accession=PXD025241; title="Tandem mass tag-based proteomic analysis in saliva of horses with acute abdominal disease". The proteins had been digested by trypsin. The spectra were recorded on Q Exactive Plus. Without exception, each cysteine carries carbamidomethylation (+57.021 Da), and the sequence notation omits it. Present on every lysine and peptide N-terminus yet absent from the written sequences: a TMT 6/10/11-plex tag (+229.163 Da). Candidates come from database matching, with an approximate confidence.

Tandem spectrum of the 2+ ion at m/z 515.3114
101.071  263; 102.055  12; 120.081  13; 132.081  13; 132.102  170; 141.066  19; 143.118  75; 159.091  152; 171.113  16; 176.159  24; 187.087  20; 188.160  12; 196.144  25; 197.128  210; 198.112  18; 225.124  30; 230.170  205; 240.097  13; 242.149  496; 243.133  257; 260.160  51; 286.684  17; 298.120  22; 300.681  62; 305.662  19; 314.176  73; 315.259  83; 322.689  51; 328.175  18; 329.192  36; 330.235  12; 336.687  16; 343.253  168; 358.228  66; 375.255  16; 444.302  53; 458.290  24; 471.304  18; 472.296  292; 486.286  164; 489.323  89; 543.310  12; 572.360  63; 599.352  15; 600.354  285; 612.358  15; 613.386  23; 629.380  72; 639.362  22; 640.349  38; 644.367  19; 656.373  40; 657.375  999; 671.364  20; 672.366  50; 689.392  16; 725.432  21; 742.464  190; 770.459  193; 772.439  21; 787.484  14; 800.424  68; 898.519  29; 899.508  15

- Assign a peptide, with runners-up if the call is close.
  {"LEQGIQL": 0.99}

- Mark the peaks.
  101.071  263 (immonium Q); 102.055  12 (immonium E); 120.081  13 (?); 132.081  13 (?); 132.102  170 (y1); 141.066  19 (?); 143.118  75 (int. GI-CO); 159.091  152 (?); 171.113  16 (int. GI); 176.159  24 (?); 187.087  20 (?); 188.160  12 (?); 196.144  25 (?); 197.128  210 (?); 198.112  18 (?); 225.124  30 (?); 230.170  205 (whole tag); 240.097  13 (?); 242.149  496 (y2-H2O); 243.133  257 (y2-NH3); 260.160  51 (y2); 286.684  17 (?); 298.120  22 (?); 300.681  62 (?); 305.662  19 (?); 314.176  73 (?); 315.259  83 (a1); 322.689  51 (?); 328.175  18 (?); 329.192  36 (?); 330.235  12 (?); 336.687  16 (?); 343.253  168 (b1); 358.228  66 (?); 375.255  16 (?); 444.302  53 (a2); 458.290  24 (?); 471.304  18 (?); 472.296  292 (b2); 486.286  164 (?); 489.323  89 (?); 543.310  12 (?); 572.360  63 (a3); 599.352  15 (?); 600.354  285 (b3); 612.358  15 (?); 613.386  23 (?); 629.380  72 (a4); 639.362  22 (b4-H2O); 640.349  38 (b4-NH3); 644.367  19 (?); 656.373  40 (?); 657.375  999 (b4); 671.364  20 (?); 672.366  50 (?); 689.392  16 (?); 725.432  21 (?); 742.464  190 (a5); 770.459  193 (b5); 772.439  21 (?); 787.484  14 (?); 800.424  68 (?); 898.519  29 (b6); 899.508  15 (?)

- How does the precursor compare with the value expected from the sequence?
  Compared with the calculated m/z (515.3107), the error amounts to +1.3 ppm.

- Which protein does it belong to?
  Parotid secretory protein (Q0PMN3), residues 239 to 245.

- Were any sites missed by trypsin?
  No missed cleavages.

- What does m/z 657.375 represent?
  m/z 657.375 is due to b4, that is, the first 4 residues (LEQG), charge 1+.